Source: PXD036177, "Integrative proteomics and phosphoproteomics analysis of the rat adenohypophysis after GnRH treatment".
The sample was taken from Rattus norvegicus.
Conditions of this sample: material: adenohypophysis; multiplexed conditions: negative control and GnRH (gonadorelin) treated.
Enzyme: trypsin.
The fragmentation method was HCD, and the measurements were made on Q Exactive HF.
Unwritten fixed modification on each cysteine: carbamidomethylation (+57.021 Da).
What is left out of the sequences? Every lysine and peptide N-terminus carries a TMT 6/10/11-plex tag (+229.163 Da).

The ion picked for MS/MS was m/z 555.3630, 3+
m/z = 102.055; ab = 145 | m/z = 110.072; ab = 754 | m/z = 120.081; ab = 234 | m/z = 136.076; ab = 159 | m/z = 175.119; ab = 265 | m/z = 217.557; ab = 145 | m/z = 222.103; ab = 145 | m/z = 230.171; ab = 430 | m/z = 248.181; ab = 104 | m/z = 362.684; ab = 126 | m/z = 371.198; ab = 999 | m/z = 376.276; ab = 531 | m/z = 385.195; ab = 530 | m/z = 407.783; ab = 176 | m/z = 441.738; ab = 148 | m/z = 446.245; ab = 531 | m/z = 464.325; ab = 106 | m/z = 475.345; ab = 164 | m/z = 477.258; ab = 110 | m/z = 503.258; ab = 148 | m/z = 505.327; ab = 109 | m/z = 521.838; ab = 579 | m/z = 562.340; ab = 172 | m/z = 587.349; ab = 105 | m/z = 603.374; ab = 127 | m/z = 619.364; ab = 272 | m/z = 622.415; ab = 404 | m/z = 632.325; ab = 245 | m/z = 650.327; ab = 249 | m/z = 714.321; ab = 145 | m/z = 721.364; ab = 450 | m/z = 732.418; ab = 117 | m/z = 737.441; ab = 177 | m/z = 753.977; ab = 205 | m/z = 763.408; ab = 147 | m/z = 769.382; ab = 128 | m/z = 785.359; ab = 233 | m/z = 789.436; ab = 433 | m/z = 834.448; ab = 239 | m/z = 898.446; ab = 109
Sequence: KGVAIN[Deamidated]FVK [very strong, 99%]
Mods: deamidation on N6 | Molecular formula: C70[13C]12H137N14[15N]3O18 | Precursor mass error: +1.8 ppm | Explained intensity: 26% | Measured neutral mass: 1663.067 Da | Residues whose order the peaks leave open: K1-A4
Fragment matches:
120.08: immonium F
230.17: whole tag
376.28: y1
407.78: b4^2+
464.33: b5^2+
475.35: y2
521.84: b6^2+
622.42: y3
737.44: y4